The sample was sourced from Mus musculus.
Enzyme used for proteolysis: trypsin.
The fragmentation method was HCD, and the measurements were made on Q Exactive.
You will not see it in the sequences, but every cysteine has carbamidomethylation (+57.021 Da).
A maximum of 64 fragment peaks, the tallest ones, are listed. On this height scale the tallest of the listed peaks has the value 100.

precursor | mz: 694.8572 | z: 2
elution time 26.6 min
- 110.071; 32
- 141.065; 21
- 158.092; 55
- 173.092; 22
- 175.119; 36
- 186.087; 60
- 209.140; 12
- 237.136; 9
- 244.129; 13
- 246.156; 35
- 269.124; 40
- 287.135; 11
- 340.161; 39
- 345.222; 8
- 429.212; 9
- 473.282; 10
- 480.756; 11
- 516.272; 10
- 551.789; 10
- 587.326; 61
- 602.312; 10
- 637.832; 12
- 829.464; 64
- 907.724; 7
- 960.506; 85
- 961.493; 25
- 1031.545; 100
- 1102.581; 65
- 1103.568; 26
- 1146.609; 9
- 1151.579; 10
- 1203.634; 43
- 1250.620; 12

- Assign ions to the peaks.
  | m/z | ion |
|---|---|
| 175.119 | y1 +R |
| 246.156 | y2 +A |
| 345.222 | y3 +V |
| 473.282 | y4 +Q |
| 587.326 | y5 +N |
| 829.464 | y6 +K[GG] |
| 960.506 | y7 +M |
| 480.756 | y7 2+ |
| 1031.545 | y8 +A |
| 516.272 | y8 2+ |
| 1102.581 | y9 +A |
| 551.789 | y9 2+ |
| 1203.634 | y10 +T |
| 602.312 | y10 2+ |
| 637.832 | y11 2+ +A |
| 186.087 | b2 +NA |
| 287.135 | b3 +T |
| 429.212 | b5 +AA |
| 269.124 | b3-H2O |
| 340.161 | b4-H2O |
| 158.092 | a2 |
| 173.092 | int AT |
| 244.129 | int ATA |

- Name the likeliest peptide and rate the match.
  NATAAMK[GG]NQVAR, 99%